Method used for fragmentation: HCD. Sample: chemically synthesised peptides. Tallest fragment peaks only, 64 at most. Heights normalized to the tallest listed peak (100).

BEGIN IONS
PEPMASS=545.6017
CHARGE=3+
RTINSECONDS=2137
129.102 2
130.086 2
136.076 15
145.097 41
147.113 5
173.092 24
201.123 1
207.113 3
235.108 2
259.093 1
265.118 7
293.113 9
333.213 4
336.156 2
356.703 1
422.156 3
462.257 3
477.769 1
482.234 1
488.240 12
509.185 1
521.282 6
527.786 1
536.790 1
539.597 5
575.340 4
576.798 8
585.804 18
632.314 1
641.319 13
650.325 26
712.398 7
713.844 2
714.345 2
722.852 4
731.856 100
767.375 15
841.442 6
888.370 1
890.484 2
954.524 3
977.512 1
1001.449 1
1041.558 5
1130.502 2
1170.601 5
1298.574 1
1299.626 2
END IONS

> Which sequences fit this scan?
TAYEESLEHLESVK
Assignment confidence: very high, 99%

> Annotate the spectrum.
y_1-H2O	129.102
y_1-NH3	130.086
imm(Y)	136.076
a_2	145.097
y_1	147.113
b_2	173.092
internal SL	201.123
internal AY-CO	207.113
internal AY	235.108
internal EE	259.093
internal YE-CO	265.118
internal YE	293.113
y_3	333.213
b_3	336.156
y_6++	356.703
internal YEE	422.156
y_4	462.257
y_8++	477.769
y_12+++	488.240
internal YEES	509.185
y_9++	521.282
p-H2O+++	539.597
y_5	575.340
y_10-H2O++	576.798
y_10++	585.804
y_11-H2O++	641.319
y_11++	650.325
y_6	712.398
y_12-H2O++	722.852
y_12++	731.856
y_13++	767.375
y_7	841.442
y_8	954.524
y_9	1041.558
y_10	1170.601